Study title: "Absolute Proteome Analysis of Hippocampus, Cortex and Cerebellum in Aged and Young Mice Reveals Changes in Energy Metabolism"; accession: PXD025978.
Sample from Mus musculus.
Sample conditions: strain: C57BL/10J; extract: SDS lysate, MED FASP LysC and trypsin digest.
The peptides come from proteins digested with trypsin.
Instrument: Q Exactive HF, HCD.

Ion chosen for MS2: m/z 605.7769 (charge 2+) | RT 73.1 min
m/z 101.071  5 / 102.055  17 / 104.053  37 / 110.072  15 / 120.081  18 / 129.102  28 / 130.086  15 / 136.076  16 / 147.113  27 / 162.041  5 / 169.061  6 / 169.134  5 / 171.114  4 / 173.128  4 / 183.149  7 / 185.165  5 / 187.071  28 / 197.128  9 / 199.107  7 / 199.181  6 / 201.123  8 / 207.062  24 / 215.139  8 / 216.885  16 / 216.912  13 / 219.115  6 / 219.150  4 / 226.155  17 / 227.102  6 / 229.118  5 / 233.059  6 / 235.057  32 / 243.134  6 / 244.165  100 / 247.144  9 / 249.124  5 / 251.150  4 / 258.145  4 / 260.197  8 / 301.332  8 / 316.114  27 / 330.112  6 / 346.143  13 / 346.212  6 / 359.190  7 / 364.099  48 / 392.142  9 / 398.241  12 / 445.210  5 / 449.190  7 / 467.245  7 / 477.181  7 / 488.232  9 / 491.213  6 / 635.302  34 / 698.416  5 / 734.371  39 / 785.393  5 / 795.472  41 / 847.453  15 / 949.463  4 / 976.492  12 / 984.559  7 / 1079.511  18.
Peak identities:
147.113  y(1) +K
244.165  y(2) +P
359.190  y(3) +D
488.232  y(4) +E
635.302  y(5) +F
734.371  y(6) +V
847.453  y(7) +I
976.492  y(8) +E
1079.511  y(9) +C
235.057  b(2) +MC
364.099  b(3) +E
477.181  b(4) +I
129.102  y(1)-H2O
130.086  y(1)-NH3
226.155  y(2)-H2O
207.062  a(2)
449.190  a(4)
215.139  internal EI-CO
219.150  internal VF-CO
233.059  internal CE
243.134  internal EI
247.144  internal VF
346.143  internal CEI
392.142  internal FED
445.210  internal CEIV
491.213  internal VFED
102.055  immonium E
104.053  immonium M
120.081  immonium F
Peptide: MCEIVFEDPK
Estimated confidence: 0.99
Molecular formula: C53H83N11O17S2 | Theoretical neutral mass: 1209.5410 Da | Share of listed intensity explained: 64% | Bonds covered: 9 of 9 | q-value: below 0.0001 | Source protein: Bifunctional glutamate/proline--tRNA ligase (Eprs1, Q8CGC7) | Location: 1251-1260 | Organism: Mus musculus | Observed mass: 1209.539 Da | Order taken from the database: none